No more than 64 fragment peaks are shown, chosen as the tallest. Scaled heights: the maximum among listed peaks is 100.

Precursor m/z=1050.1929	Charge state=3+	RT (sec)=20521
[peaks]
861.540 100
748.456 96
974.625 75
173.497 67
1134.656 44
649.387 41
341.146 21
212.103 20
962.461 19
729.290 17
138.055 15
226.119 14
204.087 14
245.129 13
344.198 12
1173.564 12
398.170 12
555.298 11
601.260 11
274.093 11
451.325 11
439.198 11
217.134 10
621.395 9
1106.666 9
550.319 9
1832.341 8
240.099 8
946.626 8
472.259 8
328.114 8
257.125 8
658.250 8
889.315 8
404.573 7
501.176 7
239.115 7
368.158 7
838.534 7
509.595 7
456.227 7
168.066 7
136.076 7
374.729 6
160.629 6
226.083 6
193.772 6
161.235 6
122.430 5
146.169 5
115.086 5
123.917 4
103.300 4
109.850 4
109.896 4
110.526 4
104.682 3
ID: [TMTpro]-GTSVVLIC[Carbamidomethyl]PQDGMEAIPNPFVQQQDT - 90%
Modifications: a TMTpro tag on the N-terminus and carbamidomethylation on C8; Calculated monoisotopic mass: 3147.5541 Da; Precursor mass error: +0.9 ppm; Share of listed intensity explained: 67%; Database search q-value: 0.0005; Source protein: U6 snRNA-associated Sm-like protein LSm7 (Lsm7, Q9CQQ8); Protein's organism: Mus musculus
Identified fragments: {"962.461": "y8", "1173.564": "y10 +PN", "550.319": "b3 +[TMTpro]-GTS", "649.387": "b4 +V", "748.456": "b5 +V", "861.540": "b6 +L", "974.625": "b7 +I", "1134.656": "b8 +C[Carbamidomethyl]", "601.260": "y5-H2O", "621.395": "a4", "946.626": "a7", "1106.666": "a8", "212.103": "int. PN", "217.134": "int. PF-CO", "226.119": "int. PQ", "245.129": "int. PF", "257.125": "int. QQ", "341.146": "int. PQD", "344.198": "int. PFV", "398.170": "int. PQDG", "456.227": "int. PNPF", "472.259": "int. PFVQ", "501.176": "int. C[Carbamidomethyl]PQD", "555.298": "int. PNPFV", "658.250": "int. PQDGME"}

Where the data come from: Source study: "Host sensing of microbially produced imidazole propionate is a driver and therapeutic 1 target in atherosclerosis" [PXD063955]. Sample species: Mus musculus. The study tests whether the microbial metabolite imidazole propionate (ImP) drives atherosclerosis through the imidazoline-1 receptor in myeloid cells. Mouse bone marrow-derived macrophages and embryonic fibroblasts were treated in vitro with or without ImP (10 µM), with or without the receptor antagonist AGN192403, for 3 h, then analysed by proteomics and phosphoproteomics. Enzymatic digestion was performed using trypsin. Fragmentation by HCD; spectra measured on Orbitrap Fusion.